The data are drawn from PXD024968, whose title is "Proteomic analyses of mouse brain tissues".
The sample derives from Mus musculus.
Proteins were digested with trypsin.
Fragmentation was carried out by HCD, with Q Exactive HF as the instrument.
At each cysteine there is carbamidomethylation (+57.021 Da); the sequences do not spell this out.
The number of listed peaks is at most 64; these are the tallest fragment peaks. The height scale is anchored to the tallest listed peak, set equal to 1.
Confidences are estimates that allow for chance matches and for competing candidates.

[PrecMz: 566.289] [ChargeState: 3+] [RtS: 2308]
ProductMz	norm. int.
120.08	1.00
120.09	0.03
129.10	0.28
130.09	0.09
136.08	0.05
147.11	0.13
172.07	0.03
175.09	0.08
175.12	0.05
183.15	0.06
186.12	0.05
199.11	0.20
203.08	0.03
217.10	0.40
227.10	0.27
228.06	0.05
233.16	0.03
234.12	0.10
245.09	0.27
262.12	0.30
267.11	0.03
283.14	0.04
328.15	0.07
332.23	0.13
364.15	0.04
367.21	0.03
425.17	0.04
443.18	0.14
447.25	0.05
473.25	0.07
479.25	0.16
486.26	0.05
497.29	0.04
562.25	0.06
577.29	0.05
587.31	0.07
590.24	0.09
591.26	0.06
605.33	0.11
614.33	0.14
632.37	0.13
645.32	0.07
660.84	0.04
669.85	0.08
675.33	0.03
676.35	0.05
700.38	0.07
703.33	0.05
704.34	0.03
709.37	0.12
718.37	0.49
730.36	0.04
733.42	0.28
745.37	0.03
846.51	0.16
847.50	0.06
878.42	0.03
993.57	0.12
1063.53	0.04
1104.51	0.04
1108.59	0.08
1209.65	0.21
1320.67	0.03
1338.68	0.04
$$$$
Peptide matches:
* FNPETDFLTGKDGKK [0.99]
Chemical formula: C76H117N19O25
Protein's organism: Mus musculus
Order taken from the database: F1-N2, G10-K11, G13-K14
Interpreted peaks: 120.08 is immonium F, 129.10 is y1-H2O, 130.09 is y1-NH3, 147.11 is y1, 186.12 is internal-GK, 199.11 is internal-PE-CO, 227.10 is internal-PE, 234.12 is a2, 245.09 is b2-NH3, 262.12 is b2, 328.15 is internal-PET, 332.23 is y3, 364.15 is internal-TDF, 367.21 is y7 2+, 443.18 is internal-PETD, 447.25 is y4, 479.25 is y13 3+, 497.29 is y9 2+, 590.24 is internal-PETDF, 605.33 is y11 2+, 632.37 is y6, 660.84 is y12-H2O 2+, 669.85 is y12 2+, 703.33 is internal-PETDFL, 709.37 is y13-H2O 2+, 718.37 is y13 2+, 733.42 is y7, 846.51 is y8, 993.57 is y9, 1108.59 is y10, 1209.65 is y11, 1320.67 is y12-H2O, 1338.68 is y12